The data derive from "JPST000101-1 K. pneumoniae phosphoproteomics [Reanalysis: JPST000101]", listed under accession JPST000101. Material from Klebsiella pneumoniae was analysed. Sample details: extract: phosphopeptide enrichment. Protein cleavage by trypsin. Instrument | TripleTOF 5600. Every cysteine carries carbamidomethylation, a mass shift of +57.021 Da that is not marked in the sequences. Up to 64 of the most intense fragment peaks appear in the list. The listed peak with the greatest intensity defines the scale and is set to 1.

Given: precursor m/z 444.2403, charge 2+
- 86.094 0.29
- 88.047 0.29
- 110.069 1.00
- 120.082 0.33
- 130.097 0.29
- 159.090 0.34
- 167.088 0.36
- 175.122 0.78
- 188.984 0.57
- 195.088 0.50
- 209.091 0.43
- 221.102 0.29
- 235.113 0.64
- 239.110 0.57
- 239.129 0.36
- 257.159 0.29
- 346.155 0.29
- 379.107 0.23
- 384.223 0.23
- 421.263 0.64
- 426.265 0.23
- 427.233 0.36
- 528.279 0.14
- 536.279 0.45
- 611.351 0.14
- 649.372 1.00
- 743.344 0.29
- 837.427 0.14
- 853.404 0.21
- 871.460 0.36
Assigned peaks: y1 175.122, y3 421.263, y4 536.279, y5 649.372, b2 239.110, y2-NH3 257.159, b2-H2O 221.102, imm(L/I) 86.094, imm(H) 110.069, imm(F) 120.082
Candidates, best first:
  THIDFVR	probable
PTMs: none
Calculated mass: 886.4661 Da
Precursor error: -0.1 ppm
From protein: Large ribosomal subunit protein bL25 (rplY, A6TBR5)
Position in protein: 87-93
Neutral mass: 886.466 Da
Stretches of unproven order: T1-H2, F5-V6